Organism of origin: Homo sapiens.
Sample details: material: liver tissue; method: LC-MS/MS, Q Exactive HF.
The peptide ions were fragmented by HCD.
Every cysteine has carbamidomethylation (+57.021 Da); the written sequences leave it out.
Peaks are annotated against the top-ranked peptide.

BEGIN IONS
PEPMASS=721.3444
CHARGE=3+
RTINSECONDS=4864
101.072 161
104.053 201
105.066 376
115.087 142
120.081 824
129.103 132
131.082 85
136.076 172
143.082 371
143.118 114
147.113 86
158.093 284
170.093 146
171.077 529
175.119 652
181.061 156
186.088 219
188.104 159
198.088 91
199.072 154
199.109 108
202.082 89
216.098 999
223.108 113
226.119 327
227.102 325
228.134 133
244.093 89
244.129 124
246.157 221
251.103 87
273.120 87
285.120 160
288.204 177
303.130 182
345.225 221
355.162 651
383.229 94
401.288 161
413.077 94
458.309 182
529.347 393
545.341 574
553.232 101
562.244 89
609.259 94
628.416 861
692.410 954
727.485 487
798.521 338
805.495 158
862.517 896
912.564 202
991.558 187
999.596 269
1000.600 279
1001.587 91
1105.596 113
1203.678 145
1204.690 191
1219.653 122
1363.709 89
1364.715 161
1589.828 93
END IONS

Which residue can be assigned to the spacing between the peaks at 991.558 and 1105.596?
Peak-to-peak difference 114.038; matches asparagine (N), residue mass 114.043.

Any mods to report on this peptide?
None to report.

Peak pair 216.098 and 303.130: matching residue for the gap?
They sit 87.032 apart, and that matches serine (S) (residue mass 87.032).

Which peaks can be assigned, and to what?
101.072 -> imm(Q); 104.053 -> imm(M); 120.081 -> imm(F); 136.076 -> imm(Y); 158.093 -> y1-NH3; 175.119 -> y1; 186.088 -> AN internal; 188.104 -> a2; 198.088 -> b2-H2O; 199.072 -> b2-NH3; 216.098 -> b2; 223.108 -> SY-CO internal; 244.093 -> NE internal; 246.157 -> y2; 251.103 -> SY internal; 285.120 -> b3-H2O; 303.130 -> b3; 345.225 -> y3; 458.309 -> y4; 545.341 -> y5; 553.232 -> b5; 692.410 -> y6; 805.495 -> y7; 862.517 -> y8; 991.558 -> y9; 1105.596 -> y10; 1219.653 -> y11

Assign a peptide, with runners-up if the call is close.
1. SQSYSSTMANNEGLFSLVAR | 99%

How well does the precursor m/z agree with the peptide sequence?
The error is +0.2 ppm relative to the theoretical m/z of 721.3443.

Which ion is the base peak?
The peak at m/z 216.098 comes from b2, that is, the first 2 residues (SQ), charge 1+.

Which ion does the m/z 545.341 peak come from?
m/z 545.341: y5, the last 5 residues (SLVAR), charge 1+.